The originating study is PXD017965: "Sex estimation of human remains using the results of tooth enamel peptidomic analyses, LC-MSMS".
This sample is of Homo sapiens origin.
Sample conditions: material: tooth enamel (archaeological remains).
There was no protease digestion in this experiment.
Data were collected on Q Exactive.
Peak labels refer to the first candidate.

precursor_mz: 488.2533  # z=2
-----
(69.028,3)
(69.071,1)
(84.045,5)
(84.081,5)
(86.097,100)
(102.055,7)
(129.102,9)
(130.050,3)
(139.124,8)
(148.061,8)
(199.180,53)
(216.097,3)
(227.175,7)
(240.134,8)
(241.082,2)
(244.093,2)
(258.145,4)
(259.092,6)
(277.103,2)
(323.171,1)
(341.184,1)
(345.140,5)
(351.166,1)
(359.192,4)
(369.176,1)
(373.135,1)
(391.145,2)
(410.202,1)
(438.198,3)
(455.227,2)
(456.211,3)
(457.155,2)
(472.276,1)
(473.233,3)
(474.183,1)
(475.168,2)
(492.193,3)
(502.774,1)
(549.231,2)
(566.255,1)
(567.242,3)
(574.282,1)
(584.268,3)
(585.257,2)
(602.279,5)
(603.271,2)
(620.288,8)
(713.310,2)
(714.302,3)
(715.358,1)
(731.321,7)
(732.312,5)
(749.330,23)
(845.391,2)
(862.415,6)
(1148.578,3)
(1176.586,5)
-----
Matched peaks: 148.06: y1 +E | 277.10: y2 +E | 391.15: y3 +N | 492.19: y4 +T | 620.29: y5 +K | 749.33: y6 +E | 862.42: y7 +I | 227.18: b2 +LI | 130.05: y1-H2O | 259.09: y2-H2O | 373.14: y3-H2O | 474.18: y4-H2O | 475.17: y4-NH3 | 602.28: y5-H2O | 731.32: y6-H2O | 845.39: y7-NH3 | 199.18: a2 | 216.10: TN internal | 240.13: EK-H2O internal | 244.09: NE internal | 258.15: EK internal | 341.18: EKT-H2O internal | 345.14: TNE internal | 359.19: EKT internal | 472.28: IEKT internal | 473.23: EKTN internal | 84.05: imm E-H2O | 84.08: imm K-NH3 | 86.10: imm L/I | 102.06: imm E
Proposed peptide: LIEKTNEE 0.99
Modified residues: none
Chemical formula: C41H70N10O17
Calculated mass: 974.4920 Da
Error: +0.0 ppm
Share of listed intensity explained: 80%
Taxon: Homo sapiens